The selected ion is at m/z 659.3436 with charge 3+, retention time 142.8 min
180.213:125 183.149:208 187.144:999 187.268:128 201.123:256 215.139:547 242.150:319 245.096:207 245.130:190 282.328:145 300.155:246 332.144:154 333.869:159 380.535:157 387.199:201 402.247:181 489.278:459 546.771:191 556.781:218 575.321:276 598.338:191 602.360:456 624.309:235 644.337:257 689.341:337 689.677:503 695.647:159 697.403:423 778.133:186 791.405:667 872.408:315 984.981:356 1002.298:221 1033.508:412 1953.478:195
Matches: {"VTHLFVPM[+15.9949]ASGAM[+15.9949]ISGIGR": "very likely"}
Precursor error: +3.6 ppm
Intensity explained: 19%
Organism: Chlorobaculum tepidum
Observed mass: 1975.009 Da
Stretches of unproven order: V1-T2, H3-F5, P7-M13, G16-R19
Annotated peaks:
* 489.278 = y5
* 602.360 = y6
* 697.403 = b6
* 201.123 = b2
* 598.338 = b5
* 402.247 = y4

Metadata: Species: Chlorobaculum tepidum TLS. Sample conditions: material: whole cell lysate; time: 40 hours post incubation. Peptides were produced with trypsin as the protease. Spectra were acquired by HCD fragmentation.